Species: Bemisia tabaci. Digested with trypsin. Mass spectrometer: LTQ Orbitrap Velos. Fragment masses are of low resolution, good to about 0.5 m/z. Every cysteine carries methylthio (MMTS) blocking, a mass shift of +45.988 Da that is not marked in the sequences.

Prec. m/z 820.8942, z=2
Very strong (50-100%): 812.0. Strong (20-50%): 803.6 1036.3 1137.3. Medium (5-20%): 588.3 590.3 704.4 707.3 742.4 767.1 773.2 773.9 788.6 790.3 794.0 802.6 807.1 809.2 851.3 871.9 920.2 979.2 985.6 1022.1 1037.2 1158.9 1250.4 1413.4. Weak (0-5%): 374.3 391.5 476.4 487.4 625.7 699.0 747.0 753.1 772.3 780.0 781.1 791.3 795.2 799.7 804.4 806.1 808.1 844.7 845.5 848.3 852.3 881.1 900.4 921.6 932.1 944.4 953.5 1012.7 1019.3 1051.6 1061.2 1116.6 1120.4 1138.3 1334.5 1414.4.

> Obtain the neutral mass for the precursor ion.
Neutral mass: 1639.774 Da; formula: (m/z − 1.00728) × 2.

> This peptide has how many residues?
13 amino acid residues.

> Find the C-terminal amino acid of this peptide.
It is arginine (R).

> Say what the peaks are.
y4 at 590.3, y5 at 704.4, y6 at 851.3, y7 at 979.2, y8 at 1036.3, y9 at 1137.3, y10 at 1250.4, y10^2+ at 625.7, y11 at 1413.4, y11^2+ at 707.3, b7 at 790.3, y8-NH3 at 1019.3, y9-NH3 at 1120.4, b5-NH3 at 588.3, b7-H2O at 772.3, b7-NH3 at 773.2, b8-NH3 at 920.2, b11-NH3 at 1334.5, precursor-H2O^2+ at 812.0, y6 13C at 852.3, y8 13C at 1037.2, y9 13C at 1138.3, y11 13C at 1414.4

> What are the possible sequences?
QVYLTGQFNNWDR - very high